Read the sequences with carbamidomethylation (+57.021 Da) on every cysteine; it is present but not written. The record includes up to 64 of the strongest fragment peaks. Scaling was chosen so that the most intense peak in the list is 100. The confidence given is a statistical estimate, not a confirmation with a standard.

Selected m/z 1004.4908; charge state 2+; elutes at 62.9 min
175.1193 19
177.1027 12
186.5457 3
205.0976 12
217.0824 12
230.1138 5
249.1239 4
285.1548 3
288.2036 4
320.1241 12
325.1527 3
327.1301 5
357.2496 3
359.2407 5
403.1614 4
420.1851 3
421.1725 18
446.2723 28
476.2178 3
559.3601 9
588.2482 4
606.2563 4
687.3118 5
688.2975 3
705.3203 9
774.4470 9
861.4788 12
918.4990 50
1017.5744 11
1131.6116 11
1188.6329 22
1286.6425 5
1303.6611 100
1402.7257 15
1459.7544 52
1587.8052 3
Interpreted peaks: y1 175.12 | a2 177.10 | b2 205.10 | internal DT 217.08 | internal TQ 230.11 | internal QGV 285.15 | y2 288.20 | b3 320.12 | y3 359.24 | b4-18 403.16 | b4 421.17 | y4 446.27 | y5 559.36 | b6 606.26 | b7-18 687.31 | b7-17 688.30 | b7 705.32 | y7 774.45 | y8 861.48 | y9 918.50 | y10 1017.57 | y11 1131.61 | y12 1188.63 | y13-17 1286.64 | y13 1303.66 | y14 1402.73 | y15 1459.75 | y16 1587.81
Likeliest peptide: GFDTQGVDGNVGSNTISAIR
How sure: 99%
Formula: C83H134N26O32
Mass error: +0.6 ppm
Share of listed intensity explained: 94%
Bonds covered: 17 of 19
Source protein: Lytic murein transglycosylase (Pden_1653, A1B2K6)
Location: 380-399
Protein's organism: Paracoccus denitrificans
Residues the ladder does not order: G1-F2, N14-T15

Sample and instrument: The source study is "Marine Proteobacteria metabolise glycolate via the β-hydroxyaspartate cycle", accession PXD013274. Origin (species): Paracoccus denitrificans PD1222. Conditions of this sample: strain: PD1222; material: cells; time: mid-exponential phase; extract: SDS lysate, tryptic peptides (SP3). Proteolysis was carried out with trypsin. MS used: Q Exactive.